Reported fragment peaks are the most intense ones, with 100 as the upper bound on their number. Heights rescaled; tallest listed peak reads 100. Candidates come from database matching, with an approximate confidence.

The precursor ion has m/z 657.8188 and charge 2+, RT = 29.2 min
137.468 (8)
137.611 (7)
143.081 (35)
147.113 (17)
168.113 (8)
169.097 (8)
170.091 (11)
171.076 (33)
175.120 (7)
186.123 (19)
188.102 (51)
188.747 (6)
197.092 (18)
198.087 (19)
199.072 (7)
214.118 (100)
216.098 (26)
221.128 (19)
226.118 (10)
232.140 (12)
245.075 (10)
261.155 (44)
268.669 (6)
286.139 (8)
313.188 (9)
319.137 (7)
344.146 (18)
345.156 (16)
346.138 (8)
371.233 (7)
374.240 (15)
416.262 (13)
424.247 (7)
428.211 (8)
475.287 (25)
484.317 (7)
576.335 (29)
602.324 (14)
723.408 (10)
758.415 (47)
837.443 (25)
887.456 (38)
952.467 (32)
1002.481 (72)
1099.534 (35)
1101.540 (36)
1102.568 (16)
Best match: NTFDNFTTINK
Estimated confidence: confident, 99%
PTMs: none
Elemental formula: C58H87N15O20
Monoisotopic mass: 1313.6252 Da
Matched intensity: 37%
Order taken from the database: N1-T2
Annotation:
147.11,y1
188.10,a2
198.09,b2-H2O
199.07,b2-NH3
216.10,b2
261.16,y2
345.16,b3-H2O
346.14,b3-NH3
374.24,y3
475.29,y4
576.34,y5
723.41,y6
837.44,y7
952.47,y8
1099.53,y9
Likely co-fragmented peptide: VNVDEVGGEALGR [z=2] - y1 175.12, b2 214.12, y2 232.14, b3 313.19, y4 416.26, b4 428.21, y6 602.32, y8 758.42, y9 887.46, y10 1002.48

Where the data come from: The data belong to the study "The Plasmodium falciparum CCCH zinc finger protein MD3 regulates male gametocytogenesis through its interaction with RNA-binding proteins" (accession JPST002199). Proteins were cut into peptides with trypsin. Fragmentation method: HCD.